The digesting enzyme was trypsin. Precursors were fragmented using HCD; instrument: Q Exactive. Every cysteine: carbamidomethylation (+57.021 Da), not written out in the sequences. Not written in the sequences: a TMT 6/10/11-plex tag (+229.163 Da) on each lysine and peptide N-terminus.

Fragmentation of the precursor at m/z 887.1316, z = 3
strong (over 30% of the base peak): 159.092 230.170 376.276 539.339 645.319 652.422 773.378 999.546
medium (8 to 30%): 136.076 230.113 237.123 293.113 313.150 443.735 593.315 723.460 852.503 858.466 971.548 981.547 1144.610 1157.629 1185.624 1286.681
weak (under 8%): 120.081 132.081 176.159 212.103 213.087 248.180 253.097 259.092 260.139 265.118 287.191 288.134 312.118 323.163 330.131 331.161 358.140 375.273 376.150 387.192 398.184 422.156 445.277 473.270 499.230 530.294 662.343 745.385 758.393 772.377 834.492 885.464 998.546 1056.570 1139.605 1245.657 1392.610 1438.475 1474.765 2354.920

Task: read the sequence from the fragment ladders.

Neutral precursor mass: 2658.373 Da, from m/z 887.1316 at charge 3+.

y ladder as read from the C-terminus, with water plus a proton (19.018) as the base:
y1 376.276: +357.258 = K(+229.16)
y2 539.339: +163.063 = Y
y3 652.422: +113.083 = L/I
y4 723.460: +71.038 = A
y5 852.503: +129.043 = E
y6 981.547: +129.044 = E
y7 1144.610: +163.063 = Y
y8 1245.657: +101.047 = T
y10 1474.765: +229.108 = possibly Q + T (order not shown)
Subtracting the last y ion from MH+: 1184.62 = a gap of unknown composition

b series, reading in from the N-terminus, initial value a proton (1.007):
b1 287.191: +286.184 = G with the terminal +229.16
b2 473.270: +186.079 = W
b3 530.294: +57.024 = G
b4 645.319: +115.025 = D
b5 773.378: +128.059 = Q
b7 999.546: +226.168 = perhaps L/I + L/I
b8 1185.624: +186.078 = W
b9 1286.681: +101.057 = T

Across the two ladders, b 1286.681 to the complement of y 1245.657: 128.05 = Q

The steps fix GWGDQ[226.168 Da]WTQTYEEALYK, where a mass stands for residues that they leave open. L is written for L/I.

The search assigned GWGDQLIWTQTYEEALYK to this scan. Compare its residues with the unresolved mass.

226.168 = LI (calculated 226.168)
Calculated mass 2658.374 Da; observed 2658.373 Da.

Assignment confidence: 99%
Fragment matches:
immonium Y: 136.076
immonium W: 159.092
TQ-H2O internal: 212.103
TQ internal: 230.113
whole tag: 230.170
TY-CO internal: 237.123
EE internal: 259.092
WT-CO internal: 260.139
TY internal: 265.118
b(1): 287.191
WT internal: 288.134
YE internal: 293.113
EEA-H2O internal: 312.118
TQT-H2O internal: 313.150
EEA internal: 330.131
TQT internal: 331.161
y(1): 376.276
YEE internal: 422.156
a(2): 445.277
b(2): 473.270
b(3): 530.294
y(2): 539.339
b(4): 645.319
y(3): 652.422
y(4): 723.460
a(5): 745.385
b(5): 773.378
y(5)-H2O: 834.492
y(5): 852.503
a(7): 971.548
y(6): 981.547
b(7): 999.546
y(7): 1144.610
a(8): 1157.629
b(8): 1185.624
y(8): 1245.657
b(9): 1286.681
y(10): 1474.765